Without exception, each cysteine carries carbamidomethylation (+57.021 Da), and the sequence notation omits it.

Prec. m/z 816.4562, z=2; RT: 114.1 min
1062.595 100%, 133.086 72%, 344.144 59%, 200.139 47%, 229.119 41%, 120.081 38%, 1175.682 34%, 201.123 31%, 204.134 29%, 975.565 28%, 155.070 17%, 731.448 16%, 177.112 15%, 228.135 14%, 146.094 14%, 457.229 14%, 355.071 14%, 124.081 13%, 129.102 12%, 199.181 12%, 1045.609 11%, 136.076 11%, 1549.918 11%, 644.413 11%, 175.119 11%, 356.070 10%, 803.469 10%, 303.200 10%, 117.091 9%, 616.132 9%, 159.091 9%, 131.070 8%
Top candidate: DLDLISMLSGLLVSR (confident, 99%)
Intensity explained: 47%; Backbone bonds with an ion: 8 of 14; Measured neutral mass: 1630.898 Da; Residues whose order the peaks leave open: D1-L2, M7-L8, G10-S14
What each peak is:
y1: 175.119
a2: 201.123
b2: 229.119
b3: 344.144
b4: 457.229
y6: 644.413
y7: 731.448
y9: 975.565
y10: 1062.595
y11: 1175.682

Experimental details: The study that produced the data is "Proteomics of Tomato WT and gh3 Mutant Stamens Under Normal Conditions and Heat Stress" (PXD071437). The sample is from Solanum lycopersicum. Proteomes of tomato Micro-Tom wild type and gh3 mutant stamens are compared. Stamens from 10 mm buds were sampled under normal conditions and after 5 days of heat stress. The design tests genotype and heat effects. Sample details: strain: Micro-Tom; material: stamens from 10 mm floral buds. Enzyme: trypsin. The instrument used was Q Exactive.